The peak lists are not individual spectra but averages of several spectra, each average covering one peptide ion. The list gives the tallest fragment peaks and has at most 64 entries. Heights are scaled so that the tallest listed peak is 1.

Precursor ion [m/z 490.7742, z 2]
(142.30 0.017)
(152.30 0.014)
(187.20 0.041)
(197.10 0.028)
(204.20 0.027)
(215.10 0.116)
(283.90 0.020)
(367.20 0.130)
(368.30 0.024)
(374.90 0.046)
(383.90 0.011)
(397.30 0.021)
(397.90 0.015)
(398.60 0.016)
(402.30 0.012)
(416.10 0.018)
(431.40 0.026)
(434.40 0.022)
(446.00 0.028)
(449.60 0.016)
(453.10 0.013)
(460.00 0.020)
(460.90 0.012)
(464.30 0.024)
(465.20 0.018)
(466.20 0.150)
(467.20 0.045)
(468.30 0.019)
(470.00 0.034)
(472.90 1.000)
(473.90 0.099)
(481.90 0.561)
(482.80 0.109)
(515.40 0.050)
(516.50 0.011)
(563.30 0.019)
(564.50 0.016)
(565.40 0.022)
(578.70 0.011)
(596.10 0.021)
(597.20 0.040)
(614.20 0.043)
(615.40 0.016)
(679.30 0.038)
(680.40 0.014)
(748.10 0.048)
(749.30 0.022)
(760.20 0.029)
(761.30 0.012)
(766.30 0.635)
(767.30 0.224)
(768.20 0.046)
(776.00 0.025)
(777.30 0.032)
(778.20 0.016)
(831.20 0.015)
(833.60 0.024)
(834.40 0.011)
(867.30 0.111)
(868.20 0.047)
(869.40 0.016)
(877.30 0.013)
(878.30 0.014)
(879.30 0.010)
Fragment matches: b(2)-H2O = 197.10, y(2) = 204.20, b(2) = 215.10, y(3) = 367.20, y(3) 13C = 368.30, y(4) = 466.20, y(4) 13C = 467.20, precursor-H2O++ = 481.90, y(5) = 565.40, b(6)-NH3 = 597.20, b(6) = 614.20, y(6) = 679.30, y(6) 13C = 680.40, y(7) = 766.30, y(7) 13C = 767.30, b(7) = 777.30, b(7) 13C = 778.20, y(8) = 867.30, y(8) 13C = 868.20
Putative peptide: ITSNVVYGK
Confidence: 99%
Competing matches: none
Modified residues: none | Chemical formula: C44H73N11O14 | Calculated monoisotopic mass: 979.5338 Da | Bond coverage: 7 of 8 | Stretches of unproven order: G8-K9

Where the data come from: Organism of origin: Escherichia coli. The fragmentation method was CID. MS2 resolution: low (0.5 m/z tolerance).